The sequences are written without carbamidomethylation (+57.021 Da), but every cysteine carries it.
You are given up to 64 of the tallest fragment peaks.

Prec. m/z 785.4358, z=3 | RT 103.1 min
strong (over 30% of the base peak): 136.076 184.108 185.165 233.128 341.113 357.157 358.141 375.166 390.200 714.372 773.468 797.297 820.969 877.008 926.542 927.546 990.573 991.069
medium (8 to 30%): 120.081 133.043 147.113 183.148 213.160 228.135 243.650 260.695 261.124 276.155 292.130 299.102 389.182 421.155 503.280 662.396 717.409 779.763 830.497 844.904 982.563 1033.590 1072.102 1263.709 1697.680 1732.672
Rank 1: NPYQVIMRPTNLPITLLNEK
How sure: near certain
Theoretical neutral mass: 2353.2828 Da
Explained intensity: 67%
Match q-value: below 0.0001
Measured neutral mass: 2353.286 Da
Order not fixed by the main ion series: N1-P2, I6-L12, T15-L16
Fragment annotation: 136.076 -> immonium Y, 147.113 -> y1, 184.108 -> a2, 185.165 -> int. VI-CO, 213.160 -> int. VI, 228.135 -> int. QV, 233.128 -> int. PY-CO, 261.124 -> int. PY, 276.155 -> y2, 292.130 -> int. YQ, 357.157 -> b3-H2O, 358.141 -> b3-NH3, 375.166 -> b3, 389.182 -> int. PYQ, 390.200 -> y3, 503.280 -> y4, 714.372 -> b12(2+), 717.409 -> y6, 779.763 -> precursor-NH3(3+), 830.497 -> y7, 877.008 -> y15(2+), 926.542 -> y16(2+), 927.546 -> y8, 990.573 -> y17(2+), 991.069 -> y17(2+) isotope, 1072.102 -> y18(2+)

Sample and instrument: Sample organism: Trichoplusia ni. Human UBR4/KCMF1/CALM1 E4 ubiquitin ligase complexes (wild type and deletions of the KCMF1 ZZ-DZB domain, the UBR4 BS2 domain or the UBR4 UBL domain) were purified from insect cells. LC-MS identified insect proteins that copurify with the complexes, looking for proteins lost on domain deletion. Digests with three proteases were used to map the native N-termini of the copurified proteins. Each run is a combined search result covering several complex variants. Sample conditions: strain: High Five cells; material: purified recombinant human UBR4/KCMF1/CALM1 complex with copurified insect proteins; extract: HisTrap affinity and size-exclusion purification. Protein digestion was performed with trypsin. Instrument: Orbitrap Exploris 480, HCD.